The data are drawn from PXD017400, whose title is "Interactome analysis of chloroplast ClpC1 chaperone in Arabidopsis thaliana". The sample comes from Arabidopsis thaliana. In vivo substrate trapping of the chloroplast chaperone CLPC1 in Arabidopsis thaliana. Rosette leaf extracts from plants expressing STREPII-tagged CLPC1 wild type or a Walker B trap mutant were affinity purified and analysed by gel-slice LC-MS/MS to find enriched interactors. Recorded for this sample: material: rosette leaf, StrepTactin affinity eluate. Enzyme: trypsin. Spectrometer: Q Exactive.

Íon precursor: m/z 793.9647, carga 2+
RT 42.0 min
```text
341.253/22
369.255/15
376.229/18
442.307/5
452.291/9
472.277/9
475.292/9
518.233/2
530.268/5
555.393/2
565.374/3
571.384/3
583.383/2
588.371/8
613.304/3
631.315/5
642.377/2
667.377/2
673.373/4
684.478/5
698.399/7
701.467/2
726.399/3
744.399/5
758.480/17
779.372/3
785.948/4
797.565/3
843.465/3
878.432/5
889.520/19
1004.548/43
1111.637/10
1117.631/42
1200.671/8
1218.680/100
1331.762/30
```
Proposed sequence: K(+27.99)VITLDMGLLVAGTK, probability 0.60; else (+27.99)-KVITLDMGLLVAGTK, probability 0.30
These differ only in where the modification sits.
Protein match: Chaperone protein ClpC1, chloroplastic (CLPC1, Q9FI56) | Taxon: Arabidopsis thaliana | Observed mass: 1585.915 Da
Peaks accounted for, taking the likeliest candidate:
```text
341.253/22 = a3
369.255/15 = b3
376.229/18 = unassigned
442.307/5 = unassigned
452.291/9 = b4-H2O
472.277/9 = unassigned
475.292/9 = y5
518.233/2 = unassigned
530.268/5 = unassigned
555.393/2 = unassigned
565.374/3 = b5-H2O
571.384/3 = unassigned
583.383/2 = b5
588.371/8 = y6
613.304/3 = unassigned
631.315/5 = unassigned
642.377/2 = unassigned
667.377/2 = unassigned
673.373/4 = unassigned
684.478/5 = unassigned
698.399/7 = unassigned
701.467/2 = unassigned
726.399/3 = unassigned
744.399/5 = unassigned
758.480/17 = y8
779.372/3 = unassigned
785.948/4 = unassigned
797.565/3 = unassigned
843.465/3 = unassigned
878.432/5 = unassigned
889.520/19 = y9
1004.548/43 = y10
1111.637/10 = unassigned
1117.631/42 = y11
1200.671/8 = y12-H2O
1218.680/100 = y12
1331.762/30 = y13
```